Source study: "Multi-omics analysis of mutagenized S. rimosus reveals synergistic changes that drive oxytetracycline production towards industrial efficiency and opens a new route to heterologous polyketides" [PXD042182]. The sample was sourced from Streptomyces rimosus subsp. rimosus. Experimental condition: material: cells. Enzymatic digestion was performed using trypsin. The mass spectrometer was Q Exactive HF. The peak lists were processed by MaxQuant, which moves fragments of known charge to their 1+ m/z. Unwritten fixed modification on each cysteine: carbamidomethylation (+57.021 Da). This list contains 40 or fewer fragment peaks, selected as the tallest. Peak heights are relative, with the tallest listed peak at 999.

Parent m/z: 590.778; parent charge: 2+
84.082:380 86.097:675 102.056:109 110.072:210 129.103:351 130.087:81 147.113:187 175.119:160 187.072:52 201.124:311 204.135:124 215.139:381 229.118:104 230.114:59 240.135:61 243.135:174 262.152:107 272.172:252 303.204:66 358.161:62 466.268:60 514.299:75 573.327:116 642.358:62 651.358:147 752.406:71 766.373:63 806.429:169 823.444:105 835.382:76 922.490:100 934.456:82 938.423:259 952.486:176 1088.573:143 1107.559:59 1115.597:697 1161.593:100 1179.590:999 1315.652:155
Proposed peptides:
1. LEGDANDYVGK - 0.99
Theoretical neutral mass: 1179.5408 Da
Cleavages seen: 6 of 10
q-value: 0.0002
Protein match: Glutamate synthase (NADPH) large chain (gltB1, A0ABY3ZAX9)
Taxon: Streptomyces rimosus
Observed mass: 1179.541 Da
Order not fixed by the main ion series: L1-E2, G3-D4, A5-D7
Assigned peaks:
K-17 immonium: 84.082
L/I immonium: 86.097
E immonium: 102.056
y1-18: 129.103
y1-17: 130.087
y1: 147.113
y2: 204.135
a2: 215.139
b2: 243.135
y3: 303.204
y4: 466.268
y7: 766.373
y9: 938.423